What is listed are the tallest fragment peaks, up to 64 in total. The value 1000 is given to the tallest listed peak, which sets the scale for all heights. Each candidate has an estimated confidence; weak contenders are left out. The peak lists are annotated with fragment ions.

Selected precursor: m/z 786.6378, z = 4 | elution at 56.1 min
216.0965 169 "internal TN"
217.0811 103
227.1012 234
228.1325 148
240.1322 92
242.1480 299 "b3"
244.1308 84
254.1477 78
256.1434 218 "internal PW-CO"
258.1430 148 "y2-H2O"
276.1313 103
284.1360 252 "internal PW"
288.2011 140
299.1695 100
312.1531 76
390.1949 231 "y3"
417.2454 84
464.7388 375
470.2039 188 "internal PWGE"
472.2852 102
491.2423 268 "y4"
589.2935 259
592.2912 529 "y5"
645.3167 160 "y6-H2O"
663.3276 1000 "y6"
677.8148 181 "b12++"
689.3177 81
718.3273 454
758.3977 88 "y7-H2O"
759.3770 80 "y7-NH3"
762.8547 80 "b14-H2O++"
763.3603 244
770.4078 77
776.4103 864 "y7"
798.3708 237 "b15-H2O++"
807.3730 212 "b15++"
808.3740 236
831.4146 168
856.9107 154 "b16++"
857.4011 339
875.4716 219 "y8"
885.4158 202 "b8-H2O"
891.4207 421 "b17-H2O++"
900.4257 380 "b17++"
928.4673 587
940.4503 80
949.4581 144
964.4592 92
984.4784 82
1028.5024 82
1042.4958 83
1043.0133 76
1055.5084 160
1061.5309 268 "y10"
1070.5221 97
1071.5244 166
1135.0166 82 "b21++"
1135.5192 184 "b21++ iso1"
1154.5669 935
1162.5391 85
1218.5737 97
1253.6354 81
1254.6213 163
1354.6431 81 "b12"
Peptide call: AGLYPHYTAWGHSTAVSPWGEVIATTNEK, probability 90%
Mass error: +2.3 ppm; Share of listed intensity explained: 52%; Bonds covered: 12 of 28; Species: Phaeodactylum tricornutum; Order taken from the database: A1-L3, Y4-H12, S13-A15, P18-W19, G20-E21, N27-K29

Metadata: Source species: Phaeodactylum tricornutum. Sample conditions: material: cells. enzyme=trypsin. Acquisition was done on Q Exactive Plus.